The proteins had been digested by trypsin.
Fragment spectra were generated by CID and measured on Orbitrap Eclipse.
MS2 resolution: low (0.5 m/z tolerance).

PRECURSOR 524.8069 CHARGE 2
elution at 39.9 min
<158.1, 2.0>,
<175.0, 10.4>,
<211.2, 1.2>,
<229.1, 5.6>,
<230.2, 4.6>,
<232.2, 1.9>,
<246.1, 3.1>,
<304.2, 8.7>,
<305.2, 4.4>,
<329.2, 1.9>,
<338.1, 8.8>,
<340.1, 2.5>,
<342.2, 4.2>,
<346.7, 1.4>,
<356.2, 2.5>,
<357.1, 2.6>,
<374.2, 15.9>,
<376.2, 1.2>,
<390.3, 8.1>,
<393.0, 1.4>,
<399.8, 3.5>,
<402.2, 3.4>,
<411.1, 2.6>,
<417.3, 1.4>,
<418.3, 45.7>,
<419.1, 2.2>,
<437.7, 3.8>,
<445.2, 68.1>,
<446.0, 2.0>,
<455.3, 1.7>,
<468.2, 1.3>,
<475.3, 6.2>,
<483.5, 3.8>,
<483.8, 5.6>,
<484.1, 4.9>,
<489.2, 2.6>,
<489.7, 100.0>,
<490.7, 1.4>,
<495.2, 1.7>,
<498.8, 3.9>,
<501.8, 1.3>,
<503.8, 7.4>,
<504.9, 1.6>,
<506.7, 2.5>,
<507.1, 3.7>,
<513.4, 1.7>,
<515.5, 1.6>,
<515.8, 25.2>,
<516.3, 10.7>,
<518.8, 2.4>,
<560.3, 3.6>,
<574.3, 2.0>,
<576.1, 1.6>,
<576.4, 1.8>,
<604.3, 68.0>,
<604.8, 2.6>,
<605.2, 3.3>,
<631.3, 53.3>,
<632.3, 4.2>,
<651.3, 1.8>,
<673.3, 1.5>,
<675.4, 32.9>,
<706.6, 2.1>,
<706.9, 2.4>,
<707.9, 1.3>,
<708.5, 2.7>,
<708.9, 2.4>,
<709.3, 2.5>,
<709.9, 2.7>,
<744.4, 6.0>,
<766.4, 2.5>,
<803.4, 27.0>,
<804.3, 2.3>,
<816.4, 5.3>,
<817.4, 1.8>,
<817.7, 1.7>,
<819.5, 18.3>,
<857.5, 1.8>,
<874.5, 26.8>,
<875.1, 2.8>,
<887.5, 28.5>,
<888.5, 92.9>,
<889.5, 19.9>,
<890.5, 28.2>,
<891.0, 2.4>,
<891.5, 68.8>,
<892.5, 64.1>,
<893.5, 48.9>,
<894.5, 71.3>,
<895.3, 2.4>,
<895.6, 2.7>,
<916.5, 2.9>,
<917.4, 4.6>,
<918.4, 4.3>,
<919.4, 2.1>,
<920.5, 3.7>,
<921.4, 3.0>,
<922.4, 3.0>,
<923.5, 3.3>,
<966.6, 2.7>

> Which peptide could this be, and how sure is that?
(+304.21)-IGEAQAR (confident, 99%)

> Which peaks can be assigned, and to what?
y1	175.0
y2	246.1
y3-H2O	356.2
y3	374.2
a1	390.3
b1	418.3
y4	445.2
b2	475.3
p-H2O^2	515.8
b3	604.3
y6	631.3
y6+i	632.3
b4	675.4
b5	803.4
b5+i	804.3
b6	874.5